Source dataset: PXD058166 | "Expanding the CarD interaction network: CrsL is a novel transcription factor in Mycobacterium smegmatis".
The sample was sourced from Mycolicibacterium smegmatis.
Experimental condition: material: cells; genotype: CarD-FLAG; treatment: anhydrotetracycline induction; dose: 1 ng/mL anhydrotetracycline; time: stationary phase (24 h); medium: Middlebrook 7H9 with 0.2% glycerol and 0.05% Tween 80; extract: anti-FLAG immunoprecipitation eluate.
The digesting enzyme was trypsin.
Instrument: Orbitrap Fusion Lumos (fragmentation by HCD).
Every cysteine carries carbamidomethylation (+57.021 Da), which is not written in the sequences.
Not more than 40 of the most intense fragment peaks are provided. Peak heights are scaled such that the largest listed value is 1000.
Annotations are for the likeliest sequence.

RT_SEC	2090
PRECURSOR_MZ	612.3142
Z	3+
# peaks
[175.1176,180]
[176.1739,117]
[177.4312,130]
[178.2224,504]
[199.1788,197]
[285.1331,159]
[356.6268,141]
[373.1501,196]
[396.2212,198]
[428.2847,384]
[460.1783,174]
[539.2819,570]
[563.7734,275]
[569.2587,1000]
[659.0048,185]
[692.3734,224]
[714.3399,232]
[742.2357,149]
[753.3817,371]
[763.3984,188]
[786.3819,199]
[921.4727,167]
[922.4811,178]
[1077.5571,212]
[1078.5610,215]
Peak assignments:
175.1176 y1 +R
569.2587 y4 +PHC
285.1331 y4^2
753.3817 y6 +AI
1077.5571 y10
539.2819 y10^2
396.2212 internal PGGIA
1078.5610 y10 M+1
Top candidate: EAQSATGLPGGIAIPHCR
ID confidence: 60%
Alternatives: none found
Measured neutral mass: 1833.921 Da